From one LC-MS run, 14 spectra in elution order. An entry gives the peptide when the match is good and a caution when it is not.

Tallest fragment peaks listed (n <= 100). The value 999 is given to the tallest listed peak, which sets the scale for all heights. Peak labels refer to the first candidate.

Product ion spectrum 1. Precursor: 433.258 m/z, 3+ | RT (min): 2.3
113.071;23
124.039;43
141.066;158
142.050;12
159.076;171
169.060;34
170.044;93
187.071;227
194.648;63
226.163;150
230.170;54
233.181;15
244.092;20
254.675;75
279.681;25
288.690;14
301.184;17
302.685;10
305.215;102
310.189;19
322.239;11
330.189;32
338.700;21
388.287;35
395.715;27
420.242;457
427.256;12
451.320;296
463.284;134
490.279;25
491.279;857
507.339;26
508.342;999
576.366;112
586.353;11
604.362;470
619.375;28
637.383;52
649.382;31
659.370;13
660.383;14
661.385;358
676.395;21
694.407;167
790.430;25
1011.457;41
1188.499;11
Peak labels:
451.320 y1
226.163 y1++
508.342 y2
254.675 y2++
637.383 y3
694.407 y4
420.242 b1
491.279 b2
604.362 b3
661.385 b4
790.430 b5
619.375 y3-H2O
310.189 y3-H2O++
676.395 y4-H2O
338.700 y4-H2O++
586.353 b3-H2O
463.284 a2
576.366 a3
427.256 precursor-H2O+++
649.382 precursor++
159.076 int GE-CO
169.060 int GE-H2O
187.071 int GE
244.092 int GEG
305.215 tag ion
Proposed peptide: [TMTpro]-DAIGEGK[TMTpro] (confidence 99%)
Cleavages seen: 6 of 6; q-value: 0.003; Neutral mass: 1296.752 Da

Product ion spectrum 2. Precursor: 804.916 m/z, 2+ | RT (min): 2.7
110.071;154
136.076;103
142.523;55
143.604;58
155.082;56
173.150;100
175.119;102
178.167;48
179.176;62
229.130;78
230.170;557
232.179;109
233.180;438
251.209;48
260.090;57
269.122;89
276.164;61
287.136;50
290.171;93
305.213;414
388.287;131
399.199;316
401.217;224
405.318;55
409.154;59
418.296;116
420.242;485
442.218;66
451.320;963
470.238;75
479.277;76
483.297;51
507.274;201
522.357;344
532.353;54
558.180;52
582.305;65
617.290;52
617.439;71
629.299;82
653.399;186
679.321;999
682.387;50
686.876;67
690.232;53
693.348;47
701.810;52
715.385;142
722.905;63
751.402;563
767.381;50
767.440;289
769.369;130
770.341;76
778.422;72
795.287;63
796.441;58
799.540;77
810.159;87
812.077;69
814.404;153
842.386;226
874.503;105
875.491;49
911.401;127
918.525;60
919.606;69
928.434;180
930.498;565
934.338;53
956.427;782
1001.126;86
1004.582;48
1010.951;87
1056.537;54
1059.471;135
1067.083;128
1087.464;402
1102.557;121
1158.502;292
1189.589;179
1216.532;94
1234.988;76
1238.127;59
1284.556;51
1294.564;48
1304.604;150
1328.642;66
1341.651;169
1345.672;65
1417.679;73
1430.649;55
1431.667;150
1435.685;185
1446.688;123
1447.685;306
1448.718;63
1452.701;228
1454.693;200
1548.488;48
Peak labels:
451.320 y1
522.357 y2
653.399 y3
767.440 y4
930.498 y5
1102.557 y7
1189.589 y8
420.242 b1
507.274 b2
679.321 b4
842.386 b5
956.427 b6
1087.464 b7
1158.502 b8
479.277 a2
928.434 a6
1059.471 a7
260.090 int SGD
409.154 int YNM
136.076 immonium Y
305.213 tag ion
Proposed peptide: [TMTpro]-DSGDYNMAK[TMTpro] (confidence 99%)
Cleavages seen: 7 of 8; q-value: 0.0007; Neutral mass: 1607.817 Da

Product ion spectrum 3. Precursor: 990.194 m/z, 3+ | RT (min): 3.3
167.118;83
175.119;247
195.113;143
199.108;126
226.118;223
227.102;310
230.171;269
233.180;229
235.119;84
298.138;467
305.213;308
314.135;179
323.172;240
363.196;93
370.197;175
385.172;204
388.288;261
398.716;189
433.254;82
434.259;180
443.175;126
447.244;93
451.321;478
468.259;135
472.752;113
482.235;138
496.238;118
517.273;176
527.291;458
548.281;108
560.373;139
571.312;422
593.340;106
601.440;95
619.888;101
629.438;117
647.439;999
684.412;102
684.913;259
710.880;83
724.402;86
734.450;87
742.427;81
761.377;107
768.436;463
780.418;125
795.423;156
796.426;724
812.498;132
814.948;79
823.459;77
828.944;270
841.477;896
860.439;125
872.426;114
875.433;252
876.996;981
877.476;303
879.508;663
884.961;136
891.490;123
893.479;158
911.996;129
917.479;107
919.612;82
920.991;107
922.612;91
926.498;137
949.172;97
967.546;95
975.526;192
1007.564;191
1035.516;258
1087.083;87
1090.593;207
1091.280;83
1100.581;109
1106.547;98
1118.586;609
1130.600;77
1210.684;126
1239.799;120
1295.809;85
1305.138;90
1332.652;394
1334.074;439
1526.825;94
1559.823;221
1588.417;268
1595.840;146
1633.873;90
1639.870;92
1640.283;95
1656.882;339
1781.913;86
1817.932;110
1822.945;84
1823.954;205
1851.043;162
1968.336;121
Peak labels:
175.119 y1
527.291 y5
879.508 y9
1007.564 y10
1559.823 y15
780.418 y15++
1656.882 y16
828.944 y16++
877.476 y17++
1087.083 y21++
434.259 b1
571.312 b2
363.196 b4++
796.426 b5
398.716 b5++
893.479 b6
447.244 b6++
1118.586 b8
1639.870 y16-NH3
917.479 y18-NH3++
1100.581 b8-H2O
768.436 a5
1090.593 a8
226.118 int PGA
323.172 int PPQ
482.235 int PQQQ
517.273 int PPQPP
548.281 int PPPQQ
305.213 tag ion
Proposed peptide: [TMTpro]-EHPGAPPQPPPPQQQAQPALAPPSAR (confidence 99%)
Cleavages seen: 13 of 25; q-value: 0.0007; Neutral mass: 2967.560 Da

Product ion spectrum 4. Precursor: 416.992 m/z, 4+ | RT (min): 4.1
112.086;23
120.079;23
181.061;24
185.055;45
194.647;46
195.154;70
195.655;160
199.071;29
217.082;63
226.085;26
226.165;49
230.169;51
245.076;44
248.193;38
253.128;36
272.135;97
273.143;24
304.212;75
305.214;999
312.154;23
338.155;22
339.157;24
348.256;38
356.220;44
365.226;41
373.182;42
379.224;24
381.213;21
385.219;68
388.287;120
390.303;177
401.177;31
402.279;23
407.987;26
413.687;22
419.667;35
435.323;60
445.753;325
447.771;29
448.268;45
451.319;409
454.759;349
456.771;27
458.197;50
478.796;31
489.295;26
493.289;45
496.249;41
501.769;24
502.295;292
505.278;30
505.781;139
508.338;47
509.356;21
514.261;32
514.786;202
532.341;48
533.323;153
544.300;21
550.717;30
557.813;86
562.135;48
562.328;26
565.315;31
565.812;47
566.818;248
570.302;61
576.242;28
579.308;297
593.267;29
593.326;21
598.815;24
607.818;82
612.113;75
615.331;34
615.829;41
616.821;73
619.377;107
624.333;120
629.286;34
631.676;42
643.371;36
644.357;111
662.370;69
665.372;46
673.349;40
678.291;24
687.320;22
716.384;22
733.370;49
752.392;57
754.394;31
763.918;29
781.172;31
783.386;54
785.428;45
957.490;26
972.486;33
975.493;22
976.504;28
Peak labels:
451.319 y1
226.165 y1++
508.338 y2
445.753 y5++
502.295 y6++
566.818 y7++
624.333 y8++
533.323 b2
662.370 b3
514.786 b6++
579.308 b7++
607.818 b8++
619.377 y3-H2O
716.384 y4-H2O
493.289 y6-H2O++
557.813 y7-H2O++
615.331 y8-H2O++
644.357 b3-H2O
505.781 b6-H2O++
570.302 b7-H2O++
598.815 b8-H2O++
390.303 a1
217.082 int DE-CO
245.076 int DE
496.249 int ELRD[Dehydrated]
514.261 int DELR
112.086 immonium R-NH3
305.214 tag ion
615.829 y8-H2O++ M+1
Proposed peptide: [TMTpro]-LDELRD[Dehydrated]EGK[TMTpro] (confidence 60%); [TMTpro]-LDE[Dehydrated]LRDEGK[TMTpro] (confidence 15%); [TMTpro]-LDELRDE[Dehydrated]GK[TMTpro] (confidence 15%)
Localization is not certain.
Neutral mass: 1663.939 Da

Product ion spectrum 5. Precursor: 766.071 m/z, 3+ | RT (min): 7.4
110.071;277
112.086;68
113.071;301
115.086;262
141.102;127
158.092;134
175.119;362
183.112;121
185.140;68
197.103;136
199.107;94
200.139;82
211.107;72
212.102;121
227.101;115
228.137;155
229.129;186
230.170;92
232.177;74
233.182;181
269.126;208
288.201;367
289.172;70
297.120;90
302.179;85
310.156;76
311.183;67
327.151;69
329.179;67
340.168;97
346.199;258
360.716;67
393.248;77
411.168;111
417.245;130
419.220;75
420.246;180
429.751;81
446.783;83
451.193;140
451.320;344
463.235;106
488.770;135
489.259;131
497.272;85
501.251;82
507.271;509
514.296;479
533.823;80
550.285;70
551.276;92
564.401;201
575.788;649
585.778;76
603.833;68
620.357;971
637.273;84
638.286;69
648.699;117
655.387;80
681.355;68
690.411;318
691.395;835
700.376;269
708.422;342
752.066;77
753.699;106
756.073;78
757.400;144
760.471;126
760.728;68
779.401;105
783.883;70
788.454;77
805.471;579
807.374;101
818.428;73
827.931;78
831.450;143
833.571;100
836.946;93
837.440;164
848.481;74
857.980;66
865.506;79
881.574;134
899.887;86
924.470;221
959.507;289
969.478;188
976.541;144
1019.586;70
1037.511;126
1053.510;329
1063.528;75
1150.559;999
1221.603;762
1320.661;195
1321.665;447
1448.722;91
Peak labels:
175.119 y1
288.201 y2
417.245 y3
514.296 y4
700.376 y5
837.440 y6
419.220 y6++
924.470 y7
1053.510 y8
1150.559 y9
575.788 y9++
1221.603 y10
1320.661 y11
420.246 b1
507.271 b2
620.357 b3
691.395 b4
976.541 b6
488.770 b6++
158.092 y1-NH3
497.272 y4-NH3
489.259 b2-H2O
959.507 b6-NH3
199.107 int PE-CO
227.101 int PE
451.193 int PESH
637.273 int PESHW
110.071 immonium H
112.086 immonium R-NH3
Proposed peptide: [TMTpro]-DSIARQ[Deamidated]VAPESHWPELR (confidence 90%)
Cleavages seen: 15 of 16; Neutral mass: 2295.191 Da

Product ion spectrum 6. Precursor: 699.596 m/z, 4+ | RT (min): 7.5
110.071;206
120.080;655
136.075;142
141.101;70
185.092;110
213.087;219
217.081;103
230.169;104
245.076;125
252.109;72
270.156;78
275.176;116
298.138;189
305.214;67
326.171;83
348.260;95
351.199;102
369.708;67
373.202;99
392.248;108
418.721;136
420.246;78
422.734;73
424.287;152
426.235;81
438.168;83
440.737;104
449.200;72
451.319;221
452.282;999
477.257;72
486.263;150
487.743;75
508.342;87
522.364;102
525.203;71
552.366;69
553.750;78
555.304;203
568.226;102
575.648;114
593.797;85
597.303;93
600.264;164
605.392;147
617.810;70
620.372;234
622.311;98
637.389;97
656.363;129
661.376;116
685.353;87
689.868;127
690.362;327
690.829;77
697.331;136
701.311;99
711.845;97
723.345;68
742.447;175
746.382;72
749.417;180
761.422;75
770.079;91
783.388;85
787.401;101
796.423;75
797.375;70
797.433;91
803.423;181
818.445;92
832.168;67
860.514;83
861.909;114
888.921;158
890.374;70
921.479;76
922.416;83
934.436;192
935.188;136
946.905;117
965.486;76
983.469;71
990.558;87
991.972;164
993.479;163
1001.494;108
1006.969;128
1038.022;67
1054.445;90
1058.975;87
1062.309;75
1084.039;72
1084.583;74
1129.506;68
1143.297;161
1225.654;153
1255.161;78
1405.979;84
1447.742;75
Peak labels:
451.319 y1
921.479 y5
622.311 y8++
452.282 b1
620.372 b3
749.417 b4
993.479 b6
605.392 y3-CH4SO
424.287 a1
965.486 a6
298.138 int PAE
326.171 int PDL
110.071 immonium H
120.080 immonium F
305.214 tag ion
Proposed peptide: [TMTpro]-FPAEDEFPDLSAHNN[Deamidated]HM[Oxidation]AK[TMTpro] (confidence 75%); [TMTpro]-FPAEDEFPDLSAHN[Deamidated]NHM[Oxidation]AK[TMTpro] (confidence 5%); something unlisted (confidence 20%)
Localization is not certain.
Neutral mass: 2794.355 Da

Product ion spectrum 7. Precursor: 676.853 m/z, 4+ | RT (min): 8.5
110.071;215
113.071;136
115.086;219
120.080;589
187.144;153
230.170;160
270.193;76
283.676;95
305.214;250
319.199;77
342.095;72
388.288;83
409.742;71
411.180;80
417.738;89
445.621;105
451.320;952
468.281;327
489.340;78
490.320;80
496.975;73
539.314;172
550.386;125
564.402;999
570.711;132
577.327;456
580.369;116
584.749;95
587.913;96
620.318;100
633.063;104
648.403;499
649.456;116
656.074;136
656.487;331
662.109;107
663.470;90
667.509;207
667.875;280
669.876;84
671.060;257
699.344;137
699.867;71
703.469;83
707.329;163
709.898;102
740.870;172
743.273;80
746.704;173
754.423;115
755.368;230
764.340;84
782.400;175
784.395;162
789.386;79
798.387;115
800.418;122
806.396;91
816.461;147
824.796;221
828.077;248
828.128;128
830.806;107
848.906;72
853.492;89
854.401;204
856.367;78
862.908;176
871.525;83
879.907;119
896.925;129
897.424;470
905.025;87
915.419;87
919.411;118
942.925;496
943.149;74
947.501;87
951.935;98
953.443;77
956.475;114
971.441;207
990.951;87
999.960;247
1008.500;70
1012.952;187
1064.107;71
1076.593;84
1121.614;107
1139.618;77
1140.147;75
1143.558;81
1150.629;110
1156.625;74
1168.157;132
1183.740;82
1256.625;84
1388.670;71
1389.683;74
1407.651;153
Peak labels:
451.320 y1
564.402 y2
663.470 y3
468.281 b1
539.314 b2
782.400 b4
897.424 b5
1143.558 b7
798.387 b11++
862.908 b12++
942.925 b13++
789.386 b11-H2O++
854.401 b12-NH3++
110.071 immonium H
120.080 immonium F
305.214 tag ion
Proposed peptide: [TMTpro]-YAQDDFVLDHSEC[Carbamidomethyl]RVLK[TMTpro] with an M+1 precursor (confidence 90%)
Cleavages seen: 11 of 16; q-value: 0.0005; Neutral mass: 2703.383 Da (M+1 peak)

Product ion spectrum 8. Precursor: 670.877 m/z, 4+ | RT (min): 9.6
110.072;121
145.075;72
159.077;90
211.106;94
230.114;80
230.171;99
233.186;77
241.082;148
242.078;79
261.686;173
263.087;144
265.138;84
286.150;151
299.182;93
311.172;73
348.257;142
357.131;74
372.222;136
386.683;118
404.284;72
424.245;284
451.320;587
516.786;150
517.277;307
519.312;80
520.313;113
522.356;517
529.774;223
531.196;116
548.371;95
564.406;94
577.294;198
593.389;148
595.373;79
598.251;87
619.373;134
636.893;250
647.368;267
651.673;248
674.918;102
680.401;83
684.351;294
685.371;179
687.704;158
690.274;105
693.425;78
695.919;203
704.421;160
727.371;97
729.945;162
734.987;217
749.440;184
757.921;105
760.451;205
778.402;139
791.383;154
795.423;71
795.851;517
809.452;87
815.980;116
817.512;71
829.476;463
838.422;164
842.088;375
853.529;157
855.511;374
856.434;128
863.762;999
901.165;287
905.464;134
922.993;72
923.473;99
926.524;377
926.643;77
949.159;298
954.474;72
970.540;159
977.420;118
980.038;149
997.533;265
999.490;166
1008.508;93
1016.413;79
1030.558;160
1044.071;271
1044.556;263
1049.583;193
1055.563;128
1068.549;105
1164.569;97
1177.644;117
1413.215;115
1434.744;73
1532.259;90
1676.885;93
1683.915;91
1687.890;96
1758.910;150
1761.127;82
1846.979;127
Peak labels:
451.320 y1
522.356 y2
261.686 y2++
593.389 y3
404.284 b1
519.312 b2
647.368 b3
760.451 b4
922.993 b14++
1044.071 b16++
704.421 y4-H2O
817.512 y5-H2O
636.893 y9-H2O++
829.476 b5-H2O
970.540 b15-H2O++
619.373 a3
520.313 b2 M+1
Proposed peptide: [TMTpro]-VDQLSGEQEVLRGELEAAK[TMTpro] with an M+1 precursor (confidence 90%)
Cleavages seen: 8 of 18; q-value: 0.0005; Neutral mass: 2679.479 Da (M+1 peak)

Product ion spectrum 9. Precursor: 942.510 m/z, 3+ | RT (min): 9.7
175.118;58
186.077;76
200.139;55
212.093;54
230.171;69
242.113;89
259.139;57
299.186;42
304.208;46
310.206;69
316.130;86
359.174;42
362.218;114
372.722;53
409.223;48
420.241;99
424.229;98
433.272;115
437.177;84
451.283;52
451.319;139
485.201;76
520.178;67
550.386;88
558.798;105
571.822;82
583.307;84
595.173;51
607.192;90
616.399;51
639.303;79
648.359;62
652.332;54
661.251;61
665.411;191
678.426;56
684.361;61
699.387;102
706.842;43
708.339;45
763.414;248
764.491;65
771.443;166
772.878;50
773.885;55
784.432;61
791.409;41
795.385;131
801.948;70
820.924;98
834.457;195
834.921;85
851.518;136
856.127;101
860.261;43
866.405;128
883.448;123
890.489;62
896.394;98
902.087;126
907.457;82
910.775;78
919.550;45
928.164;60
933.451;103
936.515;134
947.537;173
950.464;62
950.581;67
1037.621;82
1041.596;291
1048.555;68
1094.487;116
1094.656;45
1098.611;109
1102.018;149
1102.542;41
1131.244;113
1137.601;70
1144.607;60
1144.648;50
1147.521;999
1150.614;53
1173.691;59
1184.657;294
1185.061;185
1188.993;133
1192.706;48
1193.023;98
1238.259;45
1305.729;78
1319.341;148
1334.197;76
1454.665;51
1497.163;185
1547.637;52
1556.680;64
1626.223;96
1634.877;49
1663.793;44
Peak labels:
451.319 y1
550.386 y2
665.411 y3
764.491 y4
851.518 y5
950.581 y6
1037.621 y7
1094.656 y8
1305.729 y11
763.414 b4
834.457 b5
947.537 b6
1173.691 y9-H2O
936.515 precursor-NH3+++
Proposed peptide: [TMTpro]-EELSALTREGQ[Deamidated]GGPGSVSVDVK[TMTpro] with an M+1 precursor (confidence 85%); [TMTpro]-EELSALTREGQGGPGSVSVDVK[TMTpro] with an M+2 precursor (confidence 5%)
Deamidation and a 13C precursor both add about 1 Da.
Cleavages seen: 12 of 21; Neutral mass: 2824.508 Da (M+1 peak)

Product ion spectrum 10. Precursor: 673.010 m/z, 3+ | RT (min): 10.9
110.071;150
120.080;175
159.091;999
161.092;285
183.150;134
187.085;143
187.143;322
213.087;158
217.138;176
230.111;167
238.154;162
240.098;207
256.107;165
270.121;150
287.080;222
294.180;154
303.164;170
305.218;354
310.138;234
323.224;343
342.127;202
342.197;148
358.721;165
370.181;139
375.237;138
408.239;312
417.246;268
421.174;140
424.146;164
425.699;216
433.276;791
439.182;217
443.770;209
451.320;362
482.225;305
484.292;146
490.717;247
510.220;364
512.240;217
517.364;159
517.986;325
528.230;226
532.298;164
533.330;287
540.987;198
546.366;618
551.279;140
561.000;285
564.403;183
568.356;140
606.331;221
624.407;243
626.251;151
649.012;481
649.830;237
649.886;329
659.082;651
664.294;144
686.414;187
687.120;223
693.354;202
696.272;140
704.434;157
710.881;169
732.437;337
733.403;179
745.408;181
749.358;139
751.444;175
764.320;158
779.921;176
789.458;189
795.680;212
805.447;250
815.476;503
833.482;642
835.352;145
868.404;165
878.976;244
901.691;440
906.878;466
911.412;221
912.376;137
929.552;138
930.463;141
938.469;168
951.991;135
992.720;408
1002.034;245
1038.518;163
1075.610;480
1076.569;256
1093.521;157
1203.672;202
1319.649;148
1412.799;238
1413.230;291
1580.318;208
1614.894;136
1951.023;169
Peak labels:
161.092 y2
433.276 b1
546.366 b2
732.437 b3
833.482 b4
1075.610 b6
1203.672 b7
230.111 y3-H2O
815.476 b4-H2O
929.552 b5-NH3
704.434 a3
310.138 int PPD
342.127 int PDE
439.182 int PPDE
510.220 int PPDEA
159.091 immonium W
Proposed peptide: [TMTpro]-QIWTLEQPPDEAGSAA (confidence 80%); something unlisted (confidence 20%)
Neutral mass: 2016.008 Da

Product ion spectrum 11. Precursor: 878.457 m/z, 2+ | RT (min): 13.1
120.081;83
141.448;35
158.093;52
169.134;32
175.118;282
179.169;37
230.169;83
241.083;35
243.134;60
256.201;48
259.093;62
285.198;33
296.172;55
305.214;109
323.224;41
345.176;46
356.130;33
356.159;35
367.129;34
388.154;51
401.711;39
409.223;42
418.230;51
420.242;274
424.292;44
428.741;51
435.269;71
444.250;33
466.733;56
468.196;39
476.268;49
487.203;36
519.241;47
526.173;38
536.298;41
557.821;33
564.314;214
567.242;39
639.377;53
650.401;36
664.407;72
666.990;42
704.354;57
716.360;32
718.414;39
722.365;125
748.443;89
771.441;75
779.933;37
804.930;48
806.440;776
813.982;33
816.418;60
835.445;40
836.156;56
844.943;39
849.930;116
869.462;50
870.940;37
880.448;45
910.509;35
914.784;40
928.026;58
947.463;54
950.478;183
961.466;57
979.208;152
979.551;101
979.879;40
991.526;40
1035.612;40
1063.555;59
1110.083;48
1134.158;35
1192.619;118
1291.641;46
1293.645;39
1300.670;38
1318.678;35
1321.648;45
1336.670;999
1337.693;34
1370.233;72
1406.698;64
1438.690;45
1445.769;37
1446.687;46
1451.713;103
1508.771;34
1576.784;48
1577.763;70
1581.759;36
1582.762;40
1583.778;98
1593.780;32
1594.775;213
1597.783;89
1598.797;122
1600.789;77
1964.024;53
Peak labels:
175.118 y1
435.269 y3
564.314 y4
806.440 y6
1336.670 y12
420.242 b1
722.365 b5
835.445 b6
950.478 b7
1063.555 b8
1192.619 b9
1321.648 b10
158.093 y1-NH3
1318.678 y12-H2O
704.354 b5-H2O
536.298 a3
1293.645 a10
869.462 precursor-H2O++
241.083 int EE-H2O
243.134 int LE
259.093 int EE
487.203 int DLEE
519.241 int LEEF
120.081 immonium F
305.214 tag ion
Proposed peptide: [TMTpro]-N[Deamidated]GSGTLDLEEFLR (confidence 99%)
Cleavages seen: 8 of 12; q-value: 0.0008; Neutral mass: 1754.899 Da

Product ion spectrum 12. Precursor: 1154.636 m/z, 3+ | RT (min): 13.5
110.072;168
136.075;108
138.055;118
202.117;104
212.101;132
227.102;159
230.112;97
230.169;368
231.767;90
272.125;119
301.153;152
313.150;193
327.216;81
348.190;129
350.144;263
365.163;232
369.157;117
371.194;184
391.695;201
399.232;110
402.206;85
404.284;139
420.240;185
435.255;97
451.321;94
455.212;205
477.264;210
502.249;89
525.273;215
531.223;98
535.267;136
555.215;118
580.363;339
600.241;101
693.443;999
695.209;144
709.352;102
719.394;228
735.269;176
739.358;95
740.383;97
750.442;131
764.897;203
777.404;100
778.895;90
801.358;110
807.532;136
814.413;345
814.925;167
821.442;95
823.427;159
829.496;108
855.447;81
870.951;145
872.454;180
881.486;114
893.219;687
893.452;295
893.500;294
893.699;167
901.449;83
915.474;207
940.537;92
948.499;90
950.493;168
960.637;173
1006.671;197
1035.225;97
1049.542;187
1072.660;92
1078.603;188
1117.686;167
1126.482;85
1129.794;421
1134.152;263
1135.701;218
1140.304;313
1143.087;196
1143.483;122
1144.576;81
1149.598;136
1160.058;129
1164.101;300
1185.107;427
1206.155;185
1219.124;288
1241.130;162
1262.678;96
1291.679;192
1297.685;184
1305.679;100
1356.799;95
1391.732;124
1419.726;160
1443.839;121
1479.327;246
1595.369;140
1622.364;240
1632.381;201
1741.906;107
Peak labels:
451.321 y1
580.363 y2
693.443 y3
1135.701 y7
1206.155 y18++
477.264 b2
719.394 b4
948.499 b6
1049.542 b7
1419.726 b10
778.895 b11++
814.413 b12++
1117.686 y7-H2O
1219.124 b19-NH3++
1391.732 a10
327.216 int RIG
371.194 int QLE
110.072 immonium H
Proposed peptide: [TMTpro]-GDLETQTQLEHARIGELEQ[Deamidated]SLLLEK[TMTpro] with an M+2 precursor (confidence 80%); [TMTpro]-GDLETQTQLEHARIGELEQSLLLEK[TMTpro] with an M+3 precursor (confidence 10%)
Deamidation and a 13C precursor both add about 1 Da.
Neutral mass: 3460.886 Da (M+2 peak)

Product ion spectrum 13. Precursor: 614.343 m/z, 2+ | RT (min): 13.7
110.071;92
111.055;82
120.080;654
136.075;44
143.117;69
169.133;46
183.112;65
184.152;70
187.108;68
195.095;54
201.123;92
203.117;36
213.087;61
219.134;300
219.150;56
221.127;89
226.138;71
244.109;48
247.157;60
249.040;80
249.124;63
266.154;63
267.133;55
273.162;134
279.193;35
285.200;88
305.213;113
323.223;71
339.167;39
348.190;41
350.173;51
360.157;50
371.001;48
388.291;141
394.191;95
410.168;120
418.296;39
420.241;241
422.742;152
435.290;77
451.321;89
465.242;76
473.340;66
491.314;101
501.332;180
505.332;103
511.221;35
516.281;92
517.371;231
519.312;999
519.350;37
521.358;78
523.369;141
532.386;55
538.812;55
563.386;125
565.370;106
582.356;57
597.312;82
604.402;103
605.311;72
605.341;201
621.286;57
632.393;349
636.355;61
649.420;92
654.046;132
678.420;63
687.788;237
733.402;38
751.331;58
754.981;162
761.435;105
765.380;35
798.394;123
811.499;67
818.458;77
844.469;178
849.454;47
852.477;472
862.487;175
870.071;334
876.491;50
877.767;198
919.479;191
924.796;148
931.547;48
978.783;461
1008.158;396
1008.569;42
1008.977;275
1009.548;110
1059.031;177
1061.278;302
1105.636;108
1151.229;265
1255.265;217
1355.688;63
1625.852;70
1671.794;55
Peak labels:
219.134 y2
420.241 b1
519.312 b2
632.393 b3
761.435 b4
862.487 b5
1009.548 b6
201.123 y2-H2O
348.190 y3-H2O
844.469 b5-H2O
491.314 a2
604.402 a3
605.341 precursor-H2O++
350.173 int TFT
120.080 immonium F
305.213 tag ion
Proposed peptide: [TMTpro]-DVLETFTV (confidence 98%)
Cleavages seen: 6 of 7; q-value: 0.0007; Neutral mass: 1226.671 Da

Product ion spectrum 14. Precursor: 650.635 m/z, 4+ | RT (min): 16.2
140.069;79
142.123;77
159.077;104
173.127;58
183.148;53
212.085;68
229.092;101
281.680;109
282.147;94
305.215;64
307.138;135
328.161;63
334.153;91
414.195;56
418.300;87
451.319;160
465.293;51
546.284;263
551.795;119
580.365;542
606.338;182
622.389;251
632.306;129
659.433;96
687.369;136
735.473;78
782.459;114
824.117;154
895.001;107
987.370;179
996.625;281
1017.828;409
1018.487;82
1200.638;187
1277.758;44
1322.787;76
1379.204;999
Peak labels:
451.319 y1
580.365 y2
418.300 b1
622.389 b3
735.473 b4
1322.787 b9
281.680 y2-H2O++
328.161 int NNV
305.215 tag ion
Proposed peptide: [TMTpro]-LFGLFLNNVQLGPSLTEK[TMTpro] with an M+1 precursor (confidence 90%)
Cleavages seen: 6 of 17; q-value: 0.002; Neutral mass: 2598.511 Da (M+1 peak)

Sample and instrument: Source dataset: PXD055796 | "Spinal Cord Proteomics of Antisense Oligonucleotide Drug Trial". Sample organism: Homo sapiens. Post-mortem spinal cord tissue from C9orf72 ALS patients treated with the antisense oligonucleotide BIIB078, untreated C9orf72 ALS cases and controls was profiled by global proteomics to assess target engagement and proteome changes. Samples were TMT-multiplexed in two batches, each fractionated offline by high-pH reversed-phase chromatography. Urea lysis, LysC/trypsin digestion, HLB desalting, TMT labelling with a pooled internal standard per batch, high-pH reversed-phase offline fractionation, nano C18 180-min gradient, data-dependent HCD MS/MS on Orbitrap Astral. Sample conditions: run type: fraction series; material: spinal cord tissue; extract: high-pH reversed-phase peptide fraction; fraction: 62. Digestion was done with trypsin. Tandem mass spectra were obtained on Orbitrap Astral by means of HCD fragmentation.